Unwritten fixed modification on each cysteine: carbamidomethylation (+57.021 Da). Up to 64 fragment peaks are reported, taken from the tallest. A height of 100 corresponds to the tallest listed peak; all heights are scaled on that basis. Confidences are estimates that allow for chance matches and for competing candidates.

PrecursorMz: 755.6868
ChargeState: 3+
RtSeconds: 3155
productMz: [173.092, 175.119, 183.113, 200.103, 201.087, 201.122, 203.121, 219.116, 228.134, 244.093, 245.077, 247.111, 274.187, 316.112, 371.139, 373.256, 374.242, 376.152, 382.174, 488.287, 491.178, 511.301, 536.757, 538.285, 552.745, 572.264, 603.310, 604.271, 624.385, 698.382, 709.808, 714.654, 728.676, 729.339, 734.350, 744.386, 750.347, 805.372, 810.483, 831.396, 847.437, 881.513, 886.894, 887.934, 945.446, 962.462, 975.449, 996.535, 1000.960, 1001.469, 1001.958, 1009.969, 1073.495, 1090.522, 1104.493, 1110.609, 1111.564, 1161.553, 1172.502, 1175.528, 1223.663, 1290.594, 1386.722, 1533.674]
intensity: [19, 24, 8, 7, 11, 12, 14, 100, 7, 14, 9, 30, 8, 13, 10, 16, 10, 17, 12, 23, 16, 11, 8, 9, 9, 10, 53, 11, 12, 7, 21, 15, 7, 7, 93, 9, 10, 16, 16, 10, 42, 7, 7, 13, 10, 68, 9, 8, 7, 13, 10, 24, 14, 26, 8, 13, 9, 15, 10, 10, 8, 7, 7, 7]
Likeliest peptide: M(+15.99)VEDLKQDEAQDLMDDVVR
Estimated confidence: 99%
PTMs: oxidation on M1; Molecular formula: C92H153N25O37S2; Calculated monoisotopic mass: 2264.0301 Da; Error: +3.8 ppm; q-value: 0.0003; Protein: Uncharacterized protein (PSYICH_LOCUS1702, A0A9P0CBI3); Residues: 151-169
Fragment annotation: 175.119 y1, 274.187 y2, 373.256 y3, 488.287 y4, 603.310 y5, 734.350 y6, 847.437 y7, 962.462 y8, 1090.522 y9, 1161.553 y10, 1290.594 y11, 1533.674 y13, 831.396 y14^2, 887.934 y15^2, 945.446 y16^2, 1009.969 y17^2, 247.111 b2, 376.152 b3, 491.178 b4, 604.271 b5, 975.449 b8, 1104.493 b9, 552.745 b9^2, 1175.528 b10, 709.808 b12^2, 1073.495 y9-NH3, 536.757 y9-H2O^2, 1000.960 y17-H2O^2, 1001.469 y17-NH3^2, 183.113 b2-CH4SO, 219.116 a2, 173.092 int. EA-CO, 200.103 int. AQ, 201.087 int. EA, 244.093 int. QD, 245.077 int. ED, 316.112 int. DEA

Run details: Organism(s): Psylliodes chrysocephalus. Sample conditions: material: whole body, adult females (pool of 4). Proteins were cut into peptides with trypsin. Fragmentation: HCD; instrument: Q Exactive.